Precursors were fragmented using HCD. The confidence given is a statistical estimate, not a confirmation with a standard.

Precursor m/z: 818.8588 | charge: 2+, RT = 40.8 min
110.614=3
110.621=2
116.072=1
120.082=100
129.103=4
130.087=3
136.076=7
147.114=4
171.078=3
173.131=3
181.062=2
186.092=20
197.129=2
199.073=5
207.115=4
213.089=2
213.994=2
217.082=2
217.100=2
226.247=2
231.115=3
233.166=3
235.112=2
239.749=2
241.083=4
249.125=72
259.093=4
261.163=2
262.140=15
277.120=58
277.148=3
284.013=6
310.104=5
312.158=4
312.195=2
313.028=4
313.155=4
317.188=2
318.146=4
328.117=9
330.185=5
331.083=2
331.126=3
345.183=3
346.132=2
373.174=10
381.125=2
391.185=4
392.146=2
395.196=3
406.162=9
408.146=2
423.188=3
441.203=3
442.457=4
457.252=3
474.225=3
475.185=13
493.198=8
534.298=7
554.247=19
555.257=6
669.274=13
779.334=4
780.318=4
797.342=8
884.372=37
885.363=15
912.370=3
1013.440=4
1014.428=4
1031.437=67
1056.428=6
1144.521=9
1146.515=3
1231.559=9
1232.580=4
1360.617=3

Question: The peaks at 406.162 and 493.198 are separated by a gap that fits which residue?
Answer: Peak-to-peak difference 87.036; matches serine (S), residue mass 87.032.

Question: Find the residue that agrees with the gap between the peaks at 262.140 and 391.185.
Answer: The residue mass of glutamate (E) is 129.043, which matches the gap of 129.045.

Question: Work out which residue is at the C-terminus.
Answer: Lysine [K].

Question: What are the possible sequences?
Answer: FEESIFSQDYEDK, almost certain, 99%

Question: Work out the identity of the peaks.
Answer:
147.114	y1
262.140	y2
391.185	y3
554.247	y4
669.274	y5
797.342	y6
884.372	y7
1031.437	y8
1144.521	y9
1231.559	y10
1360.617	y11
277.120	b2
406.162	b3
493.198	b4
129.103	y1-H2O
130.087	y1-NH3
373.174	y3-H2O
779.334	y6-H2O
780.318	y6-NH3
1013.440	y8-H2O
1014.428	y8-NH3
475.185	b4-H2O
249.125	a2
199.073	internal ES-H2O
217.082	internal ES
233.166	internal IF-CO
241.083	internal EE-H2O
259.093	internal EE
261.163	internal IF
331.126	internal SQD
408.146	internal DYE
120.082	imm(F)
136.076	imm(Y)

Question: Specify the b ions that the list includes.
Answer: b2, b3 and b4.

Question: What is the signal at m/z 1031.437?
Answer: Ion y8 is the peak at m/z 1031.437: the last 8 residues (FSQDYEDK), charge 1+.

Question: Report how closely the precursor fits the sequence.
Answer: Since the calculated m/z is 818.8543, the error works out to +5.5 ppm.

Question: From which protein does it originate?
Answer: Mimecan (OGN, P20774), residues 38 to 50.